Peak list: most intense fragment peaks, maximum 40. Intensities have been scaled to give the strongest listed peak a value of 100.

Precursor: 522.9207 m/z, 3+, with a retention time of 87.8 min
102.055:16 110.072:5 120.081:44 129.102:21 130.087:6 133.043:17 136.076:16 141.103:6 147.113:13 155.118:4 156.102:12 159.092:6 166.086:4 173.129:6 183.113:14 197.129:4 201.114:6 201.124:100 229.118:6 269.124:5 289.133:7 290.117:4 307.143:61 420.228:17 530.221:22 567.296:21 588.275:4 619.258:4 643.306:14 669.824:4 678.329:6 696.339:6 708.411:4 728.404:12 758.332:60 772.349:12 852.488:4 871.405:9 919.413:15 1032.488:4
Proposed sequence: DIEREDIEFIC[Carbamidomethyl]K [0.99]
Modified residues: carbamidomethylation on C11
Chemical formula: C67H107N17O24S
Calculated monoisotopic mass: 1565.7396 Da
Protein match: T-complex protein 1 subunit delta (CCT4, P50991)
Species: Homo sapiens
Stretches of unproven order: D1-I2, E3-E5
Peak identities: 102.055 (imm. E), 120.081 (imm. F), 129.102 (y1-H2O), 130.087 (y1-NH3), 133.043 (imm. C(cam)), 147.113 (y1), 201.124 (a2), 229.118 (b2), 289.133 (y2-H2O), 290.117 (y2-NH3), 307.143 (y2), 420.228 (y3), 530.221 (int(ERED)), 567.296 (y4), 643.306 (b5), 669.824 (y10++), 678.329 (y5-H2O), 696.339 (y5), 758.332 (b6)

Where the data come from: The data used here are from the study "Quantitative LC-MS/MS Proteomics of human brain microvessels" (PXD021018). Species of origin: Homo sapiens. The sample: material: brain microvessels; extract: tryptic peptides (FASP). Digestion enzyme: trypsin. Spectra from Q Exactive HF, fragmentation method HCD.